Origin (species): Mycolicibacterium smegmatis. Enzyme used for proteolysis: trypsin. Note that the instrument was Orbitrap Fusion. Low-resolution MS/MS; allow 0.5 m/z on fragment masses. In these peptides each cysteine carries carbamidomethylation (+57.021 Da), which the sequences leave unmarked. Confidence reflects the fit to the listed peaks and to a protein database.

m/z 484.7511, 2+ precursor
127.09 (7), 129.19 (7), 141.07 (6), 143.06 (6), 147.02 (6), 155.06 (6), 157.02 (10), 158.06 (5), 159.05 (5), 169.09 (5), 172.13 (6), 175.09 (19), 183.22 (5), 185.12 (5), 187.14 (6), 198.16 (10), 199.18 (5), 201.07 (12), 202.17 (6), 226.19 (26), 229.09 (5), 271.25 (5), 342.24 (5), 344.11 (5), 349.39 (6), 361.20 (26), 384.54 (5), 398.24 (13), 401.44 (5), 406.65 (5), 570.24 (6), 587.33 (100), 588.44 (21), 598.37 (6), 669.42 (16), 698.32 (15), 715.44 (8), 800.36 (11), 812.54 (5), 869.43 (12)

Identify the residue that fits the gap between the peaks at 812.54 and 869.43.
The gap amounts to 56.89; the matching residue is glycine (G) at residue mass 57.02.

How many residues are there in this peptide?
Its length is 8 residues.

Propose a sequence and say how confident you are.
VGPQPEWR
P(correct): 0.99

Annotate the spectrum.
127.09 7 ?
129.19 7 a2
141.07 6 ?
143.06 6 ?
147.02 6 ?
155.06 6 ?
157.02 10 b2
158.06 5 ?
159.05 5 W immonium
169.09 5 ?
172.13 6 ?
175.09 19 y1
183.22 5 ?
185.12 5 ?
187.14 6 ?
198.16 10 ?
199.18 5 ?
201.07 12 ?
202.17 6 ?
226.19 26 a3
229.09 5 ?
271.25 5 ?
342.24 5 ?
344.11 5 y2-NH3
349.39 6 ?
361.20 26 y2
384.54 5 ?
398.24 13 ?
401.44 5 ?
406.65 5 ?
570.24 6 y4-NH3
587.33 100 y4
588.44 21 y4 iso1
598.37 6 ?
669.42 16 ?
698.32 15 y5-NH3
715.44 8 y5
800.36 11 ?
812.54 5 y6
869.43 12 y7

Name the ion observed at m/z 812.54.
The signal at m/z 812.54 corresponds to y6, namely the last 6 residues (PQPEWR), charge 1+.